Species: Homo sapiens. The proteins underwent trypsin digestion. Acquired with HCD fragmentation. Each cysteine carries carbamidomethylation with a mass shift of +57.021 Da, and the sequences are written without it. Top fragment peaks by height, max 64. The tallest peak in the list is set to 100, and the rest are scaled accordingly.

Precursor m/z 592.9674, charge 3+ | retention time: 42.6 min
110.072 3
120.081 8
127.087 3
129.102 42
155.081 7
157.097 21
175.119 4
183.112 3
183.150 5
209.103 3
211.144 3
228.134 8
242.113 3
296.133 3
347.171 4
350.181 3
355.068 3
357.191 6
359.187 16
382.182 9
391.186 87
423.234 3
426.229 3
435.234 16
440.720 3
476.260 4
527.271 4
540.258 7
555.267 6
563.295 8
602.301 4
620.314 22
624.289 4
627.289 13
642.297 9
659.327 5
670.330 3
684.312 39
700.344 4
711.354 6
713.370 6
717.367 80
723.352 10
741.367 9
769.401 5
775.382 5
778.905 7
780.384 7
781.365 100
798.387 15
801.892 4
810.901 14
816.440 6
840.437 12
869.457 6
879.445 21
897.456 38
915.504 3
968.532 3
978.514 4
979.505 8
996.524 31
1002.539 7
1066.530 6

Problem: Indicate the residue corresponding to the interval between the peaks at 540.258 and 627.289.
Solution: A residue mass of 87.032, that of serine (S), matches the observed gap of 87.031.

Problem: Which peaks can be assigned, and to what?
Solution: y1 at 175.119 | y4 at 540.258 | y5 at 627.289 | y6 at 684.312 | y7 at 781.365 | y7++ at 391.186 | y8++ at 440.720 | y9 at 979.505 | y10 at 1066.530 | y11++ at 602.301 | y14++ at 775.382 | y15++ at 810.901 | b2 at 157.097 | b3 at 228.134 | b7 at 711.354 | b8 at 798.387 | b9 at 897.456 | b10 at 996.524 | b16++ at 801.892 | y4-CH4SO at 476.260 | y5-CH4SO at 563.295 | y6-CH4SO at 620.314 | y7-CH4SO at 717.367 | y7-CH4SO++ at 359.187 | y7-H2O++ at 382.182 | y8-CH4SO at 816.440 | y9-CH4SO at 915.504 | y10-CH4SO at 1002.539 | y15-CH4SO++ at 778.905 | b4-H2O at 357.191 | b8-H2O at 780.384 | b9-H2O at 879.445 | b10-H2O at 978.514 | a2 at 129.102 | a9 at 869.457 | a10 at 968.532 | internal-PG-CO at 127.087 | internal-PG at 155.081 | internal-AH at 209.103 | internal-PGS at 242.113 | internal-AHS at 296.133 | internal-AFQ at 347.171 | internal-HSVV at 423.234 | imm H at 110.072 | imm F at 120.081

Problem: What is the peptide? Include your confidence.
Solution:
1. GVAFQAHSVVPGSFM[Oxidation]AR 0.99

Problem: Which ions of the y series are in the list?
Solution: y1, y4, y5, y6, y7, y8, y9, y10, y11, y14 and y15.

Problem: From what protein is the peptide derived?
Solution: GAS2-like protein 1 (GAS2L1, Q99501), residues 84 to 100.

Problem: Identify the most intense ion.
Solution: The m/z 781.365 peak is y7, meaning the last 7 residues (PGSFMAR), charge 1+.

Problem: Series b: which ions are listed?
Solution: b2, b3, b7, b8, b9, b10 and b16.